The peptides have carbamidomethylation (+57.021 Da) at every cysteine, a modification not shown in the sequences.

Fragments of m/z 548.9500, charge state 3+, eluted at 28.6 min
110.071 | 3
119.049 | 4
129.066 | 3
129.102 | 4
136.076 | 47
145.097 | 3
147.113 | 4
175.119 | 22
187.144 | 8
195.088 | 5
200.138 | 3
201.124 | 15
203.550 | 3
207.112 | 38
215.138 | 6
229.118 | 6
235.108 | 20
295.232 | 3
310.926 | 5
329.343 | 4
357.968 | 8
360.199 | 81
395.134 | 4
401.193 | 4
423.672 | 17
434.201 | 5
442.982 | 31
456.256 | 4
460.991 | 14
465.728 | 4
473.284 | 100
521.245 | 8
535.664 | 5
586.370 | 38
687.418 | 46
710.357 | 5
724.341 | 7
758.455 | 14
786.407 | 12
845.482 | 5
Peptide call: YAGHKN[Deamidated]QSATLLGQR
Probability correct: 0.60
Could also be: YAGHKNQ[Deamidated]SATLLGQR, probability 0.25
Taxon: Homo sapiens
Measured neutral mass: 1643.828 Da
Peak identities for the first candidate: 110.071 -> Imm-H, 129.066 -> internal AG, 136.076 -> Imm-Y, 175.119 -> y1, 187.144 -> internal TL-CO, 195.088 -> internal GH, 207.112 -> a2, 215.138 -> internal TL, 235.108 -> b2, 360.199 -> y3, 456.256 -> y4-NH3, 473.284 -> y4, 521.245 -> b10-H2O++, 586.370 -> y5, 687.418 -> y6, 758.455 -> y7, 845.482 -> y8

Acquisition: The biological source of the sample is Homo sapiens. Protein digestion was performed with trypsin. Precursor fragmentation: HCD.